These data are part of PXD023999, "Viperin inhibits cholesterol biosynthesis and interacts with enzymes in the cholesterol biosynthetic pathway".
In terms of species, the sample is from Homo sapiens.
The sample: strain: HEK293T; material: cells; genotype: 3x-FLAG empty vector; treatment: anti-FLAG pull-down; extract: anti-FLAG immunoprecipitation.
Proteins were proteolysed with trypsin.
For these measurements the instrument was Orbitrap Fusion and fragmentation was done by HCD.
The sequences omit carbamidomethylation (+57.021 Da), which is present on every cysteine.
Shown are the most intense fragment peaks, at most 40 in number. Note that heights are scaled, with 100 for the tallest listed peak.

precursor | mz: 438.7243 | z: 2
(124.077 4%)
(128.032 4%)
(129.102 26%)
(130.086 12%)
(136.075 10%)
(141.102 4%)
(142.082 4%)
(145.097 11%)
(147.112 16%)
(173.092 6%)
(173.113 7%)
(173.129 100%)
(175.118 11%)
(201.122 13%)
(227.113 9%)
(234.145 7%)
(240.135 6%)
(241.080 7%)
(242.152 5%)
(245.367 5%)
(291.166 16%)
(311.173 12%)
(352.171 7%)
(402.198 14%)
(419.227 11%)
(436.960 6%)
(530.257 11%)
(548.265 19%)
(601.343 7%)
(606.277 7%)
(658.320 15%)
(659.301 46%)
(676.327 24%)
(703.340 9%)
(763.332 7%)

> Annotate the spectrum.
147.11: y1 +K | 234.15: y2 +S | 291.17: y3 +G | 419.23: y4 +Q | 548.27: y5 +E | 676.33: y6 +Q | 201.12: b2 +SL | 129.10: y1-H2O | 130.09: y1-NH3 | 402.20: y4-NH3 | 530.26: y5-H2O | 658.32: y6-H2O | 659.30: y6-NH3 | 311.17: b3-H2O | 173.13: a2 | 242.15: LQ internal

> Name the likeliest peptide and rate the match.
SLQEQGSK
Assignment confidence: confident

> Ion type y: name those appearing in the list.
y1, y2, y3, y4, y5 and y6.

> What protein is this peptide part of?
Protein Hook homolog 1 (HOOK1, Q9UJC3), residues 530 to 537.

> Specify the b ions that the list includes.
b2.